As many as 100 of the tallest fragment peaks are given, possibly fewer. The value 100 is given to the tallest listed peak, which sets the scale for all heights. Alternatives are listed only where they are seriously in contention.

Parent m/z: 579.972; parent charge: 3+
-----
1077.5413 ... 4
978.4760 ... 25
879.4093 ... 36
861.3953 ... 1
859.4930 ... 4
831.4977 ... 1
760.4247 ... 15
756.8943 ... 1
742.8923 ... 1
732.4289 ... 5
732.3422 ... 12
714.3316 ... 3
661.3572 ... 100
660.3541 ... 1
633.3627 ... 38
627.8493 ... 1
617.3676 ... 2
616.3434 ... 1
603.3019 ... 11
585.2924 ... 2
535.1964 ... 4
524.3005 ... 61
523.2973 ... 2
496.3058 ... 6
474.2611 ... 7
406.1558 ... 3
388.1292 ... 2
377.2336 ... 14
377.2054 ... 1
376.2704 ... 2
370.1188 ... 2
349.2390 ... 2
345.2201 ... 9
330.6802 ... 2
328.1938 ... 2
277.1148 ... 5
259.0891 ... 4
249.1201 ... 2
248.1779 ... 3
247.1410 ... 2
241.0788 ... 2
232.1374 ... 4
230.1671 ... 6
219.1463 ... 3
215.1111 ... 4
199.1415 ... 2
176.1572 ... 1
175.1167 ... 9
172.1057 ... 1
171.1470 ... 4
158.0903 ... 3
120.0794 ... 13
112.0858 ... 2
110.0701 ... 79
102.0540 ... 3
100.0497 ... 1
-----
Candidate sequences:
1. [+229.1629]-FFHVVFEEEIGR	very strong
Formula: C80[13C]4H121N18[15N]O21
Matched intensity: 96%
Backbone bonds with an ion: 11 of 11
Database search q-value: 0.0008
Organism: Nematostella vectensis
Neutral mass: 1736.894 Da
Order taken from the database: none
Peak identities: 661.3572 is b3, 110.0701 is H immonium, 524.3005 is b2, 633.3627 is a3, 879.4093 is y7, 978.4760 is y8, 760.4247 is b4, 377.2336 is b1, 120.0794 is F immonium, 732.3422 is y6, 603.3019 is y5, 175.1167 is y1, 345.2201 is y3, 474.2611 is y4, 230.1671 is whole tag, 496.3058 is a2, 277.1148 is int(FE), 732.4289 is a4, 171.1470 is int(VV-CO), 859.4930 is b5, 1077.5413 is y9, 259.0891 is int(EE), 535.1964 is int(FEEE), 232.1374 is y2, 215.1111 is y2-NH3, 158.0903 is y1-NH3, 714.3316 is y6-H2O, 219.1463 is int(VF-CO), 102.0540 is E immonium, 406.1558 is int(FEE), 249.1201 is int(FE-CO), 328.1938 is y3-NH3, 388.1292 is int(EEE), 112.0858 is R-NH3 immonium, 241.0788 is int(EE-H2O), 247.1410 is int(VF), 349.2390 is a1, 585.2924 is y5-H2O, 370.1188 is int(EEE-H2O), 199.1415 is int(VV), 831.4977 is a5, 861.3953 is y7-H2O

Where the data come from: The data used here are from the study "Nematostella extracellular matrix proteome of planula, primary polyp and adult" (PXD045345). Organism: Nematostella vectensis. Sample conditions: material: decellularized mesoglea (extracellular matrix). Proteins were cut into peptides with trypsin. Note that the instrument was Q Exactive.